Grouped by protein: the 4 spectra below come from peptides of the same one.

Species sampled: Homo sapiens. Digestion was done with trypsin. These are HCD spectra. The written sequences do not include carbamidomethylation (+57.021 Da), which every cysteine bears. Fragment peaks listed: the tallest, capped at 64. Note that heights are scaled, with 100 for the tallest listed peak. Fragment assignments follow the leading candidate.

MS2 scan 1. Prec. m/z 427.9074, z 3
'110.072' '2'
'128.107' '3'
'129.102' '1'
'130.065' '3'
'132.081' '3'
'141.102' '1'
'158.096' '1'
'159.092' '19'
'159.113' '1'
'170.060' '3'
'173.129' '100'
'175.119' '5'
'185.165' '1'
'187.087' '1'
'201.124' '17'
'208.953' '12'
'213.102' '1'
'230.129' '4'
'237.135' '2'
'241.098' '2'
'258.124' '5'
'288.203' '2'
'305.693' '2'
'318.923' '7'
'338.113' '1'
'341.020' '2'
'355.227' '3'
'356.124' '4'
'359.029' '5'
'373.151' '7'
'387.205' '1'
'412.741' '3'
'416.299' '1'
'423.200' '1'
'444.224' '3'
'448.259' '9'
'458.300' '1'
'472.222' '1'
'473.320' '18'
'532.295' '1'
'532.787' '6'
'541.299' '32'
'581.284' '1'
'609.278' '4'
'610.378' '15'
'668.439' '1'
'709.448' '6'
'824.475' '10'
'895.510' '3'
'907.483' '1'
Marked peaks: 175.12 [y1]; 288.20 [y2]; 416.30 [y3]; 473.32 [y4]; 610.38 [y5]; 305.69 [y5²⁺]; 709.45 [y6]; 355.23 [y6²⁺]; 824.48 [y7]; 412.74 [y7²⁺]; 895.51 [y8]; 448.26 [y8²⁺]; 541.30 [y9²⁺]; 201.12 [b2]; 387.21 [b3]; 532.30 [y9-H2O²⁺]; 532.79 [y9-NH3²⁺]; 173.13 [a2]; 230.13 [int(WA-CO)]; 237.14 [int(VH)]; 258.12 [int(WA)]; 373.15 [int(WAD)]; 423.20 [int(ADVH)]; 472.22 [int(WADV)]; 110.07 [H immonium]; 159.09 [W immonium]
Best match: SLWADVHGKLR
How sure: 0.99
Alternatives: -

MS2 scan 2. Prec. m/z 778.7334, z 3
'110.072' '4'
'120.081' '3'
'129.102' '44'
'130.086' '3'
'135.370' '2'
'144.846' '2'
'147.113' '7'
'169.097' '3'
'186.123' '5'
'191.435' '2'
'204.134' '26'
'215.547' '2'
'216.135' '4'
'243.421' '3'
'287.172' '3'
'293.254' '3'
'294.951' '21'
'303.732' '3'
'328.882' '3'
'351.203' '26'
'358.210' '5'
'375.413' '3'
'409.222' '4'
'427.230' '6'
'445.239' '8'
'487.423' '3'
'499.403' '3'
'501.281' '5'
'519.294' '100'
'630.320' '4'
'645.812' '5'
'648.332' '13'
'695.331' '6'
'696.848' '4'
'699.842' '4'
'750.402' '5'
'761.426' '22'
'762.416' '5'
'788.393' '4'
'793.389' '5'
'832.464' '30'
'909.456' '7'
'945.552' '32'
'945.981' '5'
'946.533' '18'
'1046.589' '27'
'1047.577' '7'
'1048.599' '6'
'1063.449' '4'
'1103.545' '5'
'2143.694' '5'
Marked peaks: 147.11 [y1]; 204.13 [y2]; 351.20 [y3]; 519.29 [y5]; 648.33 [y6]; 761.43 [y7]; 832.46 [y8]; 945.55 [y9]; 1046.59 [y10]; 1103.55 [y22²⁺]; 216.14 [b2]; 287.17 [b3]; 358.21 [b4]; 445.24 [b5]; 695.33 [b14²⁺]; 129.10 [y1-H2O]; 130.09 [y1-NH3]; 186.12 [y2-H2O]; 630.32 [y6-H2O]; 427.23 [b5-H2O]; 169.10 [int(PA)]; 110.07 [H immonium]; 120.08 [F immonium]
Best match: KSAASPHAGQESHTLALEPAFGK
How sure: 0.99
Alternatives: -

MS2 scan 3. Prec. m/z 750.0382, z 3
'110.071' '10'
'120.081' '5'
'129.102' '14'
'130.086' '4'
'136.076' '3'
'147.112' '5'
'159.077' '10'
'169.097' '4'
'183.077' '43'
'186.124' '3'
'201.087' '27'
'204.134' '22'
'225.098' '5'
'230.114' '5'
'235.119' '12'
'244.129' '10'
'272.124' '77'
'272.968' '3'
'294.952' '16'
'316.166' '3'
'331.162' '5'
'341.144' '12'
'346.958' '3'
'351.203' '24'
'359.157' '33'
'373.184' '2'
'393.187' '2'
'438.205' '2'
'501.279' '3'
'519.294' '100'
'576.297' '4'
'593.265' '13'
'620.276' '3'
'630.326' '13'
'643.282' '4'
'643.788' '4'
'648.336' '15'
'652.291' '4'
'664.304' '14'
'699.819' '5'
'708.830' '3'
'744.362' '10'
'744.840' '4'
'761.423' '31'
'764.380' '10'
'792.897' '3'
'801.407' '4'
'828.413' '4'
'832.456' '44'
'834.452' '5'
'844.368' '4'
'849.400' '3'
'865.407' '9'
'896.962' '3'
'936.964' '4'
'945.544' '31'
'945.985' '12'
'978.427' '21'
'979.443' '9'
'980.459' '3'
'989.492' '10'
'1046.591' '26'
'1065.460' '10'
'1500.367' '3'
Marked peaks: 147.11 [y1]; 204.13 [y2]; 351.20 [y3]; 519.29 [y5]; 648.34 [y6]; 761.42 [y7]; 832.46 [y8]; 945.54 [y9]; 1046.59 [y10]; 792.90 [y15²⁺]; 828.41 [y16²⁺]; 896.96 [y17²⁺]; 201.09 [b2]; 272.12 [b3]; 359.16 [b4]; 593.27 [b6]; 664.30 [b7]; 978.43 [b10]; 1065.46 [b11]; 652.29 [b13²⁺]; 708.83 [b14²⁺]; 865.41 [b17²⁺]; 129.10 [y1-H2O]; 130.09 [y1-NH3]; 186.12 [y2-H2O]; 630.33 [y6-H2O]; 936.96 [y18-NH3²⁺]; 183.08 [b2-H2O]; 341.14 [b4-H2O]; 438.21 [b5-H2O]; 643.28 [b13-H2O²⁺]; 699.82 [b14-H2O²⁺]; 244.13 [a3]; 331.16 [a4]; 744.36 [p-NH3³⁺]; 159.08 [int(AS)]; 169.10 [int(PA)]; 225.10 [int(SH)]; 230.11 [int(AAS)]; 235.12 [int(PH)]; 316.17 [int(PAF)]; 373.18 [int(PAFG)]; 393.19 [int(ASPH)]; 620.28 [int(PHAGQE)]; 110.07 [H immonium]; 120.08 [F immonium]; 643.79 [b13-H2O²⁺ iso1]
Best match: (ac)-SAASPHAGQESHTLALEPAFGK
How sure: 0.99
Alternatives: -

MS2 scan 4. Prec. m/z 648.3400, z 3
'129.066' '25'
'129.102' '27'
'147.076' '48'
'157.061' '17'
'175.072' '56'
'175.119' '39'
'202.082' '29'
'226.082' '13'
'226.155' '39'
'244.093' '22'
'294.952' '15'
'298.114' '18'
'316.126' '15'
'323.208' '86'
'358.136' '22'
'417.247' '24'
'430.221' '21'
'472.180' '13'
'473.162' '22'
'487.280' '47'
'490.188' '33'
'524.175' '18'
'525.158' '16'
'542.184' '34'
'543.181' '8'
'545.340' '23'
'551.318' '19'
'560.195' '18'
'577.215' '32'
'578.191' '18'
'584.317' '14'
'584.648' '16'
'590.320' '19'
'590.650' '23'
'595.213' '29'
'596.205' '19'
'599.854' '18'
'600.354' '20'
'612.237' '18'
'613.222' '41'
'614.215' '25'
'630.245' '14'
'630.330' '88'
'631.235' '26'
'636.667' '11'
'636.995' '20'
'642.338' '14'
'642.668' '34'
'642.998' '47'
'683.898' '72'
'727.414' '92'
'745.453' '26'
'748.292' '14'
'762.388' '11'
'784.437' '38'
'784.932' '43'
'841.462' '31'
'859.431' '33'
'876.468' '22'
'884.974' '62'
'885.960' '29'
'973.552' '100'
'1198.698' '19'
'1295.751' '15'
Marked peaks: 175.12 [y1]; 417.25 [y3]; 545.34 [y4]; 745.45 [y6]; 973.55 [y8]; 487.28 [y8²⁺]; 1198.70 [y10]; 599.85 [y10²⁺]; 1295.75 [y11]; 683.90 [y12²⁺]; 727.41 [y13²⁺]; 784.44 [y14²⁺]; 841.46 [y15²⁺]; 884.97 [y16²⁺]; 590.32 [y16³⁺]; 175.07 [b2]; 490.19 [b5]; 876.47 [y16-NH3²⁺]; 157.06 [b2-H2O]; 244.09 [b3-H2O]; 358.14 [b4-H2O]; 472.18 [b5-H2O]; 473.16 [b5-NH3]; 560.20 [b6-NH3]; 630.25 [b7-H2O]; 631.24 [b7-NH3]; 147.08 [a2]; 642.34 [p-H2O³⁺]; 642.67 [p-NH3³⁺]; 202.08 [int(SN)]; 226.16 [int(PK)]; 298.11 [int(SNN-H2O)]; 316.13 [int(SNN)]; 323.21 [int(PPK)]; 590.65 [y16³⁺ iso1]; 600.35 [y10²⁺ iso1]; 643.00 [p-NH3³⁺ iso1]; 784.93 [y14²⁺ iso1]
Best match: SSSNNSAPPKPMSLKIER
How sure: 0.99
Alternatives: -

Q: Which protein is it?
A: T-complex protein 10A homolog 1 (TCP10L, Q8TDR4).

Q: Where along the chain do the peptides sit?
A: SLWADVHGKLR (66-76), KSAASPHAGQESHTLALEPAFGK (106-128), SAASPHAGQESHTLALEPAFGK (107-128), SSSNNSAPPKPMSLKIER (157-174).

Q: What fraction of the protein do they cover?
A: 24% (52 of 215 residues).